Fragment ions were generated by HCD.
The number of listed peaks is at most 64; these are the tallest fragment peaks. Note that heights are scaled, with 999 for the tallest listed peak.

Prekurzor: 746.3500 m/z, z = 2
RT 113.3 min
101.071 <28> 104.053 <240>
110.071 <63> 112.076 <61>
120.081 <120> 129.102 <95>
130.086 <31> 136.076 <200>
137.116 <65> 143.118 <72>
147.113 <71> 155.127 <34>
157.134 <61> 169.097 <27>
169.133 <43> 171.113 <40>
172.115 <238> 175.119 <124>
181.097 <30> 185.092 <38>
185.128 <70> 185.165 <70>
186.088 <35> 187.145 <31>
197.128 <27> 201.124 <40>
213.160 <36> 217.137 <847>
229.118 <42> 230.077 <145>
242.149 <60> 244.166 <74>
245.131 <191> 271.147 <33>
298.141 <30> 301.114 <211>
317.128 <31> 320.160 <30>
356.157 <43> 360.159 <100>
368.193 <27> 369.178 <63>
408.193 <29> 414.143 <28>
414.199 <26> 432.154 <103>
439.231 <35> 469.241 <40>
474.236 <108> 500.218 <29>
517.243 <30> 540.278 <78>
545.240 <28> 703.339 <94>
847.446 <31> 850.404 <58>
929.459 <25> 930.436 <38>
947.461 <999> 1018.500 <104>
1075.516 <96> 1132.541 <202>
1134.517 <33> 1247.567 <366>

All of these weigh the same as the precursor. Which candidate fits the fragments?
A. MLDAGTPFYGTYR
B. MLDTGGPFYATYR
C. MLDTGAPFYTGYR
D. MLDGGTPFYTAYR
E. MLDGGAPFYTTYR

MLDGGAPFYTTYR, labeled E.

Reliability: confident, 99%
Fragment matches: 104.053 M immonium, 120.081 F immonium, 136.076 Y immonium, 169.097 AP internal, 175.119 y1, 186.088 GGA internal, 201.124 LD-CO internal, 217.137 a2, 229.118 LD internal, 230.077 DGG internal, 245.131 b2, 301.114 DGGA internal, 360.159 b3, 408.193 PFY internal, 439.231 y3, 474.236 y7^2, 517.243 a6, 540.278 y4, 545.240 b6, 703.339 y5, 850.404 y6, 929.459 y7-H2O, 930.436 y7-NH3, 947.461 y7, 1018.500 y8, 1075.516 y9, 1132.541 y10, 1247.567 y11